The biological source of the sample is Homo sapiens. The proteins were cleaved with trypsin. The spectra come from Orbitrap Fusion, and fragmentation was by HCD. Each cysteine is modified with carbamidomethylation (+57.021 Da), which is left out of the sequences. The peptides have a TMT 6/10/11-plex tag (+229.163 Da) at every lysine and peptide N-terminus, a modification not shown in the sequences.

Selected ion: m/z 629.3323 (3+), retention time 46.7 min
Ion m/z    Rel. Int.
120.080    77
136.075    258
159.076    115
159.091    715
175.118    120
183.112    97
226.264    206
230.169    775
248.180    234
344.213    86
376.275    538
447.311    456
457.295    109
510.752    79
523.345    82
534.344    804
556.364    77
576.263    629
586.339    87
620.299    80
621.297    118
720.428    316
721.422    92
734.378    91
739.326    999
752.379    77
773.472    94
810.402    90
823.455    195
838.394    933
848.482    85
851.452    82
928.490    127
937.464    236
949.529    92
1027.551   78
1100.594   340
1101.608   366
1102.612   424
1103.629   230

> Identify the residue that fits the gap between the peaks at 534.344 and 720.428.
The gap is 186.084, which matches tryptophan (W), residue mass 186.079.

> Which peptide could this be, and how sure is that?
CADYVVTGAWSAK
Probability correct: 99%

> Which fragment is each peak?
136.075 Y immonium
159.076 internal TG
159.091 W immonium
230.169 intact tag
376.275 y1
447.311 y2
534.344 y3
576.263 b3
720.428 y4
739.326 b4
810.402 a5
838.394 b5
848.482 y6
937.464 b6
949.529 y7

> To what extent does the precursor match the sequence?
Expected m/z 629.3343; deviation -3.1 ppm.